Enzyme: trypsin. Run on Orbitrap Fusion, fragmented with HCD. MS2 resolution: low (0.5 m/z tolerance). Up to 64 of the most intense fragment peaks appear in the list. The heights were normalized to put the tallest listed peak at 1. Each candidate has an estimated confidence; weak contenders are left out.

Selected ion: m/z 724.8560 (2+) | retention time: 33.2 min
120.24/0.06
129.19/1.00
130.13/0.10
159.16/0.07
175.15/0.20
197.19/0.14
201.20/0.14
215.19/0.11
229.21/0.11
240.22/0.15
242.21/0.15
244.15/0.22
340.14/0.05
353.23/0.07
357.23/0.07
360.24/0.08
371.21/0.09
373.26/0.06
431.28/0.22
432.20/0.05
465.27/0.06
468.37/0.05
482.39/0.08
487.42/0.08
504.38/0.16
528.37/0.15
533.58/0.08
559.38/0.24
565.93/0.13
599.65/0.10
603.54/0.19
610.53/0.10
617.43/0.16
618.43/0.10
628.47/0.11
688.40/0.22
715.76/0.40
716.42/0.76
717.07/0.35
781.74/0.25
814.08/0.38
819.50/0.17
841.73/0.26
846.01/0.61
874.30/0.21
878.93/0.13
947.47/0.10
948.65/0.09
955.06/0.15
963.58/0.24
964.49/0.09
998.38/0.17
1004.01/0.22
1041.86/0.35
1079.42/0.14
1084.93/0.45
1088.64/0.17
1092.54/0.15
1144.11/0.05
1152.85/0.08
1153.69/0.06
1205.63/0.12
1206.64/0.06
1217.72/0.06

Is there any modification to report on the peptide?
None.

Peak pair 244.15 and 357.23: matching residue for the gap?
Observed 113.08, residue mass 113.08, matched to leucine or isoleucine (L/I).

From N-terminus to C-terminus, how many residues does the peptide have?
The peptide has 12 residues.

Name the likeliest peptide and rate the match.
{"QDLECDKISLER": "99%"}

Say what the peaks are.
715.76 = prec-H2O^2; 963.58 = y8; 244.15 = b2; 175.15 = y1; 603.54 = y10^2; 504.38 = y4; 617.43 = y5; 1092.54 = y9; 1205.63 = y10; 964.49 = y8 M+1; 487.42 = y4-NH3; 482.39 = y8^2; 357.23 = b3; 1206.64 = y10 M+1; 373.26 = y6^2; 340.14 = b3-NH3; 468.37 = b4-H2O